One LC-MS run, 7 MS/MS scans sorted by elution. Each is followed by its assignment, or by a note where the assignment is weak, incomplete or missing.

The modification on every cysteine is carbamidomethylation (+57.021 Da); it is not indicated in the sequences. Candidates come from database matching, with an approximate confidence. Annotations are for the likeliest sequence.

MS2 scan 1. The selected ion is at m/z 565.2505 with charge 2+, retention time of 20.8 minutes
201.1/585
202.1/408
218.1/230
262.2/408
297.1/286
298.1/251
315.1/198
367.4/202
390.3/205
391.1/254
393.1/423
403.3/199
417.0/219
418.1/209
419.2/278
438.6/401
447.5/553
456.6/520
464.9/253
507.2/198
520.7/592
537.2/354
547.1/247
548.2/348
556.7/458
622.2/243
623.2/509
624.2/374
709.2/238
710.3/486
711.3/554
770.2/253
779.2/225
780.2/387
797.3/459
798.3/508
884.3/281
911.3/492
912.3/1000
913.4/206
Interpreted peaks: none made
Proposed peptides: no reliable match

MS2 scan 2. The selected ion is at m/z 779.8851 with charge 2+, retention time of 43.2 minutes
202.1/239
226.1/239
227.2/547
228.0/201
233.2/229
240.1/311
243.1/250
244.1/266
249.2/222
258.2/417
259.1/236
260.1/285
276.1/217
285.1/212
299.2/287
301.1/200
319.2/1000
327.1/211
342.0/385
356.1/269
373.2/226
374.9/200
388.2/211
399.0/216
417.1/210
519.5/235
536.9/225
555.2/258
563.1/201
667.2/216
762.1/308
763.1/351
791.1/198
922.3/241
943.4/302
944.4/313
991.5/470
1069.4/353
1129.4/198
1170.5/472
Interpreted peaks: none made
Proposed peptides: unassigned

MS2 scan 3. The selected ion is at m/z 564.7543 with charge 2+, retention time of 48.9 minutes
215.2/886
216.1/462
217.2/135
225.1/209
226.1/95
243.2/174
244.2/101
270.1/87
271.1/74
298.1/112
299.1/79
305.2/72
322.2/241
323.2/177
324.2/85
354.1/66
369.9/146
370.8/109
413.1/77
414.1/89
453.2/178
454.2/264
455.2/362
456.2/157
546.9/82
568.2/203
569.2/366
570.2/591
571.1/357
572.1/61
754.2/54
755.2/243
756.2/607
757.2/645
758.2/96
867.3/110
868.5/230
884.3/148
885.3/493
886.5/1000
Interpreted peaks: none made
Proposed peptides: unknown

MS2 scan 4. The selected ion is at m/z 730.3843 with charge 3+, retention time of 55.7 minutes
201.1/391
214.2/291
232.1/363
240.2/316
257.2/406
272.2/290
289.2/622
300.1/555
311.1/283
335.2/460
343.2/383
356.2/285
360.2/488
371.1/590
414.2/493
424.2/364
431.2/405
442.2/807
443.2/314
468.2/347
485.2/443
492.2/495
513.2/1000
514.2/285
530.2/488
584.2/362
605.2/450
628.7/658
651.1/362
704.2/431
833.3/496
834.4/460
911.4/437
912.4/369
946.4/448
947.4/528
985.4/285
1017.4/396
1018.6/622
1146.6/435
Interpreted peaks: none made
Proposed peptides: none found

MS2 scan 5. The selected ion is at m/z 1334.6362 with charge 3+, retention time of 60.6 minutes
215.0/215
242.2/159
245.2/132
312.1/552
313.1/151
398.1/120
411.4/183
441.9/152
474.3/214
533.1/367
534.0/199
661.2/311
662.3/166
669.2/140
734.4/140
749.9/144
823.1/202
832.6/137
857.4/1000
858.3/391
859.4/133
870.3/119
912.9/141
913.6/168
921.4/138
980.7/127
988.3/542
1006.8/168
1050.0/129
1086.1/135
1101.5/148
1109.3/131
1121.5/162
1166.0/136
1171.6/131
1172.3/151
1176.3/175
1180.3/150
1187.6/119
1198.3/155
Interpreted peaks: none made
Proposed peptides: no peptide assigned

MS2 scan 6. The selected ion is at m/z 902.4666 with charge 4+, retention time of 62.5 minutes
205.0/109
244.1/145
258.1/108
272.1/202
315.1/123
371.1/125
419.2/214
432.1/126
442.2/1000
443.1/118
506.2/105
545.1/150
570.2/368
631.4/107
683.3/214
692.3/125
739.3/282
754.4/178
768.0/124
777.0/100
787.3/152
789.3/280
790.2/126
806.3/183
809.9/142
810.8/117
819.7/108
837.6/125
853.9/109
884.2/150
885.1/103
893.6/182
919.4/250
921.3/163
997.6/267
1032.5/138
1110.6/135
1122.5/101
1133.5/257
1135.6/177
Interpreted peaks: none made
Proposed peptides: unknown

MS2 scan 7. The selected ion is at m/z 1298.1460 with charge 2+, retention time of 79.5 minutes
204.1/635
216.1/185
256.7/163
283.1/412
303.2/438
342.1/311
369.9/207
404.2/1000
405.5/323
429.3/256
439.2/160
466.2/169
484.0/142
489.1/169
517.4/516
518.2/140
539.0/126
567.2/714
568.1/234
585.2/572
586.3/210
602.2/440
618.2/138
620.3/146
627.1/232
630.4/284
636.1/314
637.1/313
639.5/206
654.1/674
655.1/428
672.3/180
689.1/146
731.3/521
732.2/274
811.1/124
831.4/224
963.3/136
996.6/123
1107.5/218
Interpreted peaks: none made
Proposed peptides: unassigned

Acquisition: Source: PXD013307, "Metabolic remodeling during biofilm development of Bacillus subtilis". The sample material stems from Bacillus subtilis subsp. subtilis NCIB 3610 = ATCC 6051 = DSM 10. Sample details: strain: NCIB 3610; material: pellicle biofilm cells; time: 28 h. Protease: trypsin. Dissociation method: HCD. Fragment tolerance: 0.5 m/z.